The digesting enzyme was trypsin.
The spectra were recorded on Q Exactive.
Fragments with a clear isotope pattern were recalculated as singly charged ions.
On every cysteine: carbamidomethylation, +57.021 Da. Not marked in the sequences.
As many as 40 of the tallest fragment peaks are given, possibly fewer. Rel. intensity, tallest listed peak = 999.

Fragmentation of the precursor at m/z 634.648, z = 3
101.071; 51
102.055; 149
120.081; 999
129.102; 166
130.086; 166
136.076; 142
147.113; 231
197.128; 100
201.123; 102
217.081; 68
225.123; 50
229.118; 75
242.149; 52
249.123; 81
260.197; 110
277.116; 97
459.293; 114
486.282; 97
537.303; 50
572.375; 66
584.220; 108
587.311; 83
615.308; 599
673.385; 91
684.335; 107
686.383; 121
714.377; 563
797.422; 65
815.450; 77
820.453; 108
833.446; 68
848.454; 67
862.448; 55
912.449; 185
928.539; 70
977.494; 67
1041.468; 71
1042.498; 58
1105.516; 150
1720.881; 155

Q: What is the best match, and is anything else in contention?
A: LRSEEVFEDLM[+15.9949]NYLK
P(correct): 0.99
Also possible: n/a

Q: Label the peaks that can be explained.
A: 102.06 [Imm-E], 120.08 [Imm-F], 129.10 [y1-18], 130.09 [y1-17], 136.08 [Imm-Y], 147.11 [y1], 201.12 [int(EV-28)], 217.08 [int(SE)], 229.12 [int(EV)], 249.12 [int(FE-28)], 260.20 [y2], 277.12 [int(FE)], 537.30 [y4], 587.31 [a5], 615.31 [b5], 684.34 [y5], 686.38 [a6], 714.38 [b6], 797.42 [y6], 848.45 [y7-64], 912.45 [y7], 977.49 [y8-64], 1105.52 [b9]

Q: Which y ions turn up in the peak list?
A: y1, y2, y4, y5, y6 and y7.

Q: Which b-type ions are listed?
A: b5, b6 and b9.

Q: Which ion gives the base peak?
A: m/z 120.081 corresponds to Imm-F, i.e. the immonium ion of phenylalanine.

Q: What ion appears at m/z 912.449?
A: mz=912.449; ion=y7; description=the last 7 residues (DLMNYLK), charge 1+